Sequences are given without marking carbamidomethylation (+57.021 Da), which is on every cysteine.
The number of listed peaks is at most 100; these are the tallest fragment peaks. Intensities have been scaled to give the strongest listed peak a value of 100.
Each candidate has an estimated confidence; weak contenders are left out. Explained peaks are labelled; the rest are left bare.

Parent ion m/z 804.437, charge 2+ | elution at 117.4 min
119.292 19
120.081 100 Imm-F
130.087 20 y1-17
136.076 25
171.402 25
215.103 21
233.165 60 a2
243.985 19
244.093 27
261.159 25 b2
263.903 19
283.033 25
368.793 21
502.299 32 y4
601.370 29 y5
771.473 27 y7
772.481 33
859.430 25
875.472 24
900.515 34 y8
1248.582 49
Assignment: LFSSSSVEGIVQNLK
How sure: very likely
Chemical formula: C71H118N18O24; Cleavages seen: 5 of 14; Protein match: 3-hydroxyisobutyryl-CoA hydrolase (HIBCH, A0A671U7J7); Residues: 253-267; Taxon: Sparus aurata; Neutral mass: 1606.859 Da

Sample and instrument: In terms of species, the sample is from Sparus aurata. Sample conditions: material: liver; trial: net handling; time: 45 days. Protein cleavage by trypsin. These spectra were measured on Q Exactive.